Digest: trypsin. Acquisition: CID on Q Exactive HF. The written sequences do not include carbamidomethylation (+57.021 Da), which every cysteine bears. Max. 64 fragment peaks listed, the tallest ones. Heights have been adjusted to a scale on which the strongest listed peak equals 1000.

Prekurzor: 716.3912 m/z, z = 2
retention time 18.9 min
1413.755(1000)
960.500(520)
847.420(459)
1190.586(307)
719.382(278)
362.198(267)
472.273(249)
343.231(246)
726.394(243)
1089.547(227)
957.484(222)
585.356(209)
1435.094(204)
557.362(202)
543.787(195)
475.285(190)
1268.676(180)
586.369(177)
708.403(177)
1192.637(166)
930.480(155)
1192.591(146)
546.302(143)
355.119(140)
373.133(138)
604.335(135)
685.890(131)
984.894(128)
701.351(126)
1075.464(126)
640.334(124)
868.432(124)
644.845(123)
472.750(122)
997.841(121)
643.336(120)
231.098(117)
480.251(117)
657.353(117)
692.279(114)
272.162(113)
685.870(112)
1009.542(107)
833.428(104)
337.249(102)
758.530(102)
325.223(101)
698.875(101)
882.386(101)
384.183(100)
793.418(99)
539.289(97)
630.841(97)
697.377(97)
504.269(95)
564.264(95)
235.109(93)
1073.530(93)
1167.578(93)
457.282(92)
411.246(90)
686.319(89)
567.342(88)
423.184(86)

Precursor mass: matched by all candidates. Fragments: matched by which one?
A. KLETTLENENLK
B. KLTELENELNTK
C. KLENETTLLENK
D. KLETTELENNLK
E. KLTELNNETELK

(B)

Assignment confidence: 99%
Annotated peaks: b3-18 at 325.223 | b3 at 343.231 | y3 at 362.198 | internal-ENE at 373.133 | y4-18 at 457.282 | b4 at 472.273 | y4 at 475.285 | a5 at 557.362 | b5-18 at 567.342 | b5 at 585.356 | y5 at 604.335 | b11^2+ at 643.336 | b6-17 at 697.377 | y6-17 at 701.351 | y7 at 847.420 | b8 at 957.484 | y8 at 960.500 | y9 at 1089.547 | b10-17 at 1167.578 | y10 at 1190.586